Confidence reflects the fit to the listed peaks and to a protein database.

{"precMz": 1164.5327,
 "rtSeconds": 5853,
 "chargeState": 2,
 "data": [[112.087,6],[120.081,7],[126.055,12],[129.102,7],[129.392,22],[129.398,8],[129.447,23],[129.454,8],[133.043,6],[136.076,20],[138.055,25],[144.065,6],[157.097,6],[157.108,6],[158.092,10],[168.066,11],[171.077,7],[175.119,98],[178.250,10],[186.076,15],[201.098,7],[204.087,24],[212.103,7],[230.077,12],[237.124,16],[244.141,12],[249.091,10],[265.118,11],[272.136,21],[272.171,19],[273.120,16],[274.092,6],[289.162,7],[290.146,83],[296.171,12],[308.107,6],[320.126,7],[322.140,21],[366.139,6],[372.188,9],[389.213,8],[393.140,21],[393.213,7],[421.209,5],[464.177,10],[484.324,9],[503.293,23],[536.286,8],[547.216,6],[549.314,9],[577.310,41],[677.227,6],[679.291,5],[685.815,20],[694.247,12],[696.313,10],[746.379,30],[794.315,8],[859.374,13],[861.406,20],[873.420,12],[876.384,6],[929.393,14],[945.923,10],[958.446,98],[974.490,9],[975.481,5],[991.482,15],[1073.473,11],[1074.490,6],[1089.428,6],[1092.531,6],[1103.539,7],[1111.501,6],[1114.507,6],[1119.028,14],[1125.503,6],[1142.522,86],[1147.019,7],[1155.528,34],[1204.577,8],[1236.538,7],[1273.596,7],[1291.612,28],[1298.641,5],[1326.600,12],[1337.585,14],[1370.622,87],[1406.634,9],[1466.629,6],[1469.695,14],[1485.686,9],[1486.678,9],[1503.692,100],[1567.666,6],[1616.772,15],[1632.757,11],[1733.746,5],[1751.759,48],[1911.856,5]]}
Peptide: TYGVRPSTETYDVYC[+57.0215]FVDR
Probability correct: 0.99
PTMs: carbamidomethylation on C15 | Elemental formula: C103H150N26O34S | Error: -0.9 ppm | Cleavages seen: 16 of 18 | Observed mass: 2327.051 Da
Peak assignments: 112.087 is imm(R-17); 120.081 is imm(F); 129.102 is int GV-28; 133.043 is imm(C(cam)); 136.076 is imm(Y); 157.097 is int GV; 157.108 is y1-18; 158.092 is y1-17; 175.119 is y1; 237.124 is a2; 265.118 is b2; 272.136 is y2-18; 273.120 is y2-17; 290.146 is y2; 308.107 is int C[+57.0215]F; 322.140 is b3; 372.188 is y3-17; 389.213 is y3; 393.213 is a4; 421.209 is b4; 536.286 is y4; 549.314 is a5; 577.310 is b5; 679.291 is y5-17; 685.815 is b12^2+; 696.313 is y5; 859.374 is y6; 876.384 is y14^2+; 945.923 is y15-17^2+; 958.446 is y7; 991.482 is b9; 1073.473 is y8; 1092.531 is b10; 1155.528 is parent-18^2+; 1236.538 is y9; 1337.585 is y10; 1370.622 is b12; 1466.629 is y11; 1469.695 is b13; 1567.666 is y12; 1632.757 is b14; 1733.746 is y14-18; 1751.759 is y14
Likely co-fragmented peptide: NDYATM[+15.9949]LPDSTEIDQDTINR (2+), giving 230.077 is b2; 289.162 is y2; 393.140 is b3; 464.177 is b4; 503.293 is y4; 746.379 is y6; 861.406 is y7; 974.490 is y8; 1103.539 is y9; 1204.577 is y10; 1291.612 is y11; 1406.634 is y12; 1503.692 is y13; 1616.772 is y14

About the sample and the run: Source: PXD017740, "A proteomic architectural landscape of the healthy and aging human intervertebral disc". Sample from Homo sapiens. The sample: material: intervertebral disc; extract: 4M guanidine hydrochloride extract, tryptic peptides; fraction: high pH reversed-phase fraction 2. The sample was digested using trypsin. MS2 spectra: HCD, acquired on Orbitrap Fusion Lumos.